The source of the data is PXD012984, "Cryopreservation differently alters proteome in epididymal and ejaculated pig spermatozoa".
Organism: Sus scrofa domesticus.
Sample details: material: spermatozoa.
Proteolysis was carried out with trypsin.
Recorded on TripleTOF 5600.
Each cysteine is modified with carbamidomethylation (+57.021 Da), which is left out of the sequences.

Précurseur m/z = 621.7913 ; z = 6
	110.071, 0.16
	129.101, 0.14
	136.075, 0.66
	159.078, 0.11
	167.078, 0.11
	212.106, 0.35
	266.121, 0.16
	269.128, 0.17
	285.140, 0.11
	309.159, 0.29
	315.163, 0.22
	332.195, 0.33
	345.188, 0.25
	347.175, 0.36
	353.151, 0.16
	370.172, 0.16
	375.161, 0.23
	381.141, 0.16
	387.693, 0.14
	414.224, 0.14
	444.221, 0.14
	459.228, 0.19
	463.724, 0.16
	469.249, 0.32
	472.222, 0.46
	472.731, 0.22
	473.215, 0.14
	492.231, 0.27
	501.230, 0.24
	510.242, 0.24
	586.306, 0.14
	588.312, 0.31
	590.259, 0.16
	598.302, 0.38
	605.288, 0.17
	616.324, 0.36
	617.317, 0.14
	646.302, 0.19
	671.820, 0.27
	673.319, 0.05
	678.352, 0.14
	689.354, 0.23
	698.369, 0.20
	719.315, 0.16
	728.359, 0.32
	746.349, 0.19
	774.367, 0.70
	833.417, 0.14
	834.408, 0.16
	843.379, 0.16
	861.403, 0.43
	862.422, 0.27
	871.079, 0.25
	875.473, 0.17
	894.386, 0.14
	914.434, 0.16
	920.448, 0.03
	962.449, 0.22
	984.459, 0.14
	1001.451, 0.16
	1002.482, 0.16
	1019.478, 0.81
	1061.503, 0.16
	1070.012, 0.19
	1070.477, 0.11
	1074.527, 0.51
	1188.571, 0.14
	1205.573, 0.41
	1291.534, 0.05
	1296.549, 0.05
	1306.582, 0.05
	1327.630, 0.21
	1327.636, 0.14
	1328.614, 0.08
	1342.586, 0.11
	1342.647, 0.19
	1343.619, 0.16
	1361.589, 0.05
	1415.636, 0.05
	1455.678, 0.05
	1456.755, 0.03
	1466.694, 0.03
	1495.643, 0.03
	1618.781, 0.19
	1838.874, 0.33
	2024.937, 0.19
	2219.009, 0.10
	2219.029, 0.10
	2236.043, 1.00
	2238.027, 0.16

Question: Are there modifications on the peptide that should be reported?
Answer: No modifications to list.

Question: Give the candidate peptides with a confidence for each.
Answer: TSRPSSTGSTGPPGGYPNGEGYYLHMESNKFHQGK
P(correct): 99%

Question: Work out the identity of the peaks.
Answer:
* 110.071 = H immonium
* 129.101 = y1-H2O
* 136.075 = Y immonium
* 159.078 = TG internal
* 309.159 = GPPG internal
* 315.163 = y3-NH3
* 332.195 = y3
* 345.188 = b3
* 387.693 = b8 2+
* 469.249 = y4
* 472.222 = PPGGY internal
* 472.731 = b10-H2O 2+
* 473.215 = b10-NH3 2+
* 501.230 = b11-H2O 2+
* 510.242 = b11 2+
* 598.302 = b6-H2O
* 616.324 = y5
* 671.820 = y11 2+
* 728.359 = y12 2+
* 774.367 = b8
* 833.417 = a9
* 843.379 = b9-H2O
* 861.403 = b9
* 962.449 = b10
* 984.459 = y16 2+
* 1001.451 = b11-H2O
* 1019.478 = b11
* 1074.527 = y9
* 1205.573 = y10
* 1327.630 = b15
* 1342.647 = y11
* 1618.781 = y13
* 1838.874 = y15
* 2024.937 = y17
* 2219.009 = y19-NH3
* 2236.043 = y19

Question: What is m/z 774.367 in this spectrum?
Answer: The m/z 774.367 peak is b8, meaning the first 8 residues (TSRPSSTG), charge 1+.

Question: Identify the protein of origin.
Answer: Zonadhesin (A0A8D1B627), residues 66 to 100 (shared; other genes: 6).